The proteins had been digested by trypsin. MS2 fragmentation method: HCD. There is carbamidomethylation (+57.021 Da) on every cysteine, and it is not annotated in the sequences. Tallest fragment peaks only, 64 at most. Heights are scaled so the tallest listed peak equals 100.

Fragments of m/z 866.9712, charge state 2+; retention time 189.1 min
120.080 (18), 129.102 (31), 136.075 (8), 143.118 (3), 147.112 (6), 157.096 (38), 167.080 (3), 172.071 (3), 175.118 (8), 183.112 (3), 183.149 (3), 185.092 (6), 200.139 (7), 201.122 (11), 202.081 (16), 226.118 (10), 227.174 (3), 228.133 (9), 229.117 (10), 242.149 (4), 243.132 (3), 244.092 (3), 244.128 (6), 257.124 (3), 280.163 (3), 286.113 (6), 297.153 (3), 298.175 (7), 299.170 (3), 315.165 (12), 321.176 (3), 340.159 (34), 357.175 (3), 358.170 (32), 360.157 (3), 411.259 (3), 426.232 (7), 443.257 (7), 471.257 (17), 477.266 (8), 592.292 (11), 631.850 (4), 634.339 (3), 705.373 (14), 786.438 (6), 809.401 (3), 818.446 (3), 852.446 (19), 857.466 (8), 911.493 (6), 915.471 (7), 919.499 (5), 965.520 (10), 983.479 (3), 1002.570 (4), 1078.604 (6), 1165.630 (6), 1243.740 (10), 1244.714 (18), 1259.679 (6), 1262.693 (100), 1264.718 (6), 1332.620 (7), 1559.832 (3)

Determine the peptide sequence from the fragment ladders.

Taking the precursor at m/z 866.9712 with its charge of 2+, we get a neutral mass of 1731.928 Da.

y ladder, starting at 19.018 for water plus a proton, read from the C-terminus:
y1 147.112: +128.094 = K
y ion 477.266: +330.154 = a stretch that the mass alone does not identify
y ion 592.292: +115.026 = D
y ion 705.373: +113.081 = L/I
y ion 852.446: +147.073 = F
y ion 965.520: +113.074 = L/I
y ion 1078.604: +113.084 = L/I
y ion 1165.630: +87.026 = S
y ion 1262.693: +97.063 = P
The last y ion falls 470.24 short of MH+, which corresponds to a stretch that the mass alone does not identify

For the b series, read from the N-terminus and start from a proton (1.007):
b ion 157.096: +156.089 = a gap consistent with R, or G + V
b ion 244.128: +87.032 = S
b ion 358.170: +114.042 = N
b ion 471.257: +113.087 = L/I

These steps get as far as <gap 156.089>SNLPSLLFLD<gap 330.154>K, leaving the gaps open. L is written for L/I.

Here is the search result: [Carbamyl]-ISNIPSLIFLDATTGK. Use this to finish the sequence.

156.089: [Carbamyl]-I, 156.090 by calculation
330.154: ATTG, 330.154 by calculation
Peptide mass: 1731.941 Da (calculated).

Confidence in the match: high
Assigned peaks: 120.08 = immonium F | 129.10 = a1 | 147.11 = y1 | 157.10 = b1 | 167.08 = int. PS-18 | 183.11 = int. SL-18 | 185.09 = int. PS | 200.14 = int. NI-28 | 201.12 = int. SL | 202.08 = int. SN | 226.12 = b2-18 | 227.17 = int. LI | 228.13 = int. NI | 229.12 = int. LD | 244.13 = b2 | 280.16 = int. IPS-18 | 297.15 = int. SNI-18 | 298.18 = int. IPS | 315.17 = int. SNI | 340.16 = b3-18 | 358.17 = b3 | 411.26 = int. IPSL | 443.26 = a4 | 471.26 = b4 | 477.27 = y5 | 592.29 = y6 | 631.85 = y12(2+) | 705.37 = y7 | 852.45 = y8 | 965.52 = y9 | 1078.60 = y10 | 1165.63 = y11 | 1262.69 = y12 | 1559.83 = y15-17